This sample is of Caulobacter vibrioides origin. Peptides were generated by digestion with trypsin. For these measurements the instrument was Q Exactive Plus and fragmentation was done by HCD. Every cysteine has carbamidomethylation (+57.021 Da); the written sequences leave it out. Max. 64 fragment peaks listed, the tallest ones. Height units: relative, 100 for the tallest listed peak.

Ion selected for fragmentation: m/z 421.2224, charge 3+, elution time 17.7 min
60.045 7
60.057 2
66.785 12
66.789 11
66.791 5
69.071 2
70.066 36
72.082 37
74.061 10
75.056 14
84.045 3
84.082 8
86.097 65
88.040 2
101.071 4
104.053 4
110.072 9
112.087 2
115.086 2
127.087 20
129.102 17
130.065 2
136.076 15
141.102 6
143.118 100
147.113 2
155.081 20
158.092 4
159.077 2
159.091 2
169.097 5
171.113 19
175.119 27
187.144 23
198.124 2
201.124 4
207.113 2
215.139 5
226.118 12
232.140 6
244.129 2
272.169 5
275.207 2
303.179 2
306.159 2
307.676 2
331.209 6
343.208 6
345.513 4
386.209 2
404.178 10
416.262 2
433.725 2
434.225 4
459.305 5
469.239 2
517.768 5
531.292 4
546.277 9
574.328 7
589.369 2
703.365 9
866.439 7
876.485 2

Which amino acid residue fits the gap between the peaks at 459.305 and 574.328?
The gap equals 115.023 and corresponds to aspartate (D), which has a residue mass of 115.027.

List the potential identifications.
GIGPAYEDKVGR - secure, 99%

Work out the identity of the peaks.
70.07,imm. P
72.08,imm. V
84.05,imm. E-18
84.08,imm. K-17
86.10,imm. L/I
88.04,imm. D
112.09,imm. R-17
127.09,internal GP-28
136.08,imm. Y
141.10,internal PA-28
143.12,a2
155.08,internal GP
158.09,y1-17
169.10,internal PA
171.11,b2
175.12,y1
226.12,internal GPA
232.14,y2
244.13,internal DK
331.21,y3
345.51,y9^3
433.73,y7^2
459.31,y4
469.24,y8^2
517.77,y9^2
546.28,y10^2
574.33,y5
703.37,y6
866.44,y7